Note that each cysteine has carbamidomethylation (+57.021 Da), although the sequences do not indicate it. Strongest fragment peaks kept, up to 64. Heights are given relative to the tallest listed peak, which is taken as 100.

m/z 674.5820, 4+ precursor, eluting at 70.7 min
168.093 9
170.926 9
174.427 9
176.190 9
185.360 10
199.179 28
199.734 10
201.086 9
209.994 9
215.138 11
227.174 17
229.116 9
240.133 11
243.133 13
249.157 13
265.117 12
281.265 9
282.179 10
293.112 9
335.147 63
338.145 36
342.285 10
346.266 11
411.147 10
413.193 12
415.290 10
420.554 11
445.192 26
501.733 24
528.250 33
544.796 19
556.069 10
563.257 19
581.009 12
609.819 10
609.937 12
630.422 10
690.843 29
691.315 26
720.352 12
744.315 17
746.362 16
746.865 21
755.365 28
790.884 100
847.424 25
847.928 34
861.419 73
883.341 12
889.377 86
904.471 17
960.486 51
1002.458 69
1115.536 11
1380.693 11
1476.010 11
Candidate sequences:
1. DRGQAM[Oxidation]VDLLAEYEKVGLQLDCR (prob. 0.99)
PTMs: oxidation on M6; Precursor error: -4.3 ppm; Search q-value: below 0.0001; Precursor neutral mass: 2694.299 Da; Stretches of unproven order: D1-A5, V7-D8, Y13-E14, G17-L18, L20-D21, C22-R23
Fragment matches: 199.179 = internal-LL-CO, 201.086 = internal-AE, 227.174 = internal-LL, 229.116 = internal-DL, 265.117 = internal-EY-CO, 293.112 = internal-EY, 335.147 = y2, 338.145 = b6²⁺, 445.192 = b8²⁺, 501.733 = b9²⁺, 528.250 = b5, 544.796 = y9²⁺, 563.257 = y4, 690.843 = y11²⁺, 691.315 = y5, 746.362 = y12-H2O²⁺, 746.865 = y12-H2O²⁺ isotope, 755.365 = y12²⁺, 790.884 = y13²⁺, 847.424 = y14²⁺, 847.928 = y14²⁺ isotope, 861.419 = y7, 889.377 = b8, 960.486 = y8, 1002.458 = b9, 1115.536 = b10, 1380.693 = y11

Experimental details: Digestion: trypsin. Measured on Orbitrap Fusion Lumos (HCD).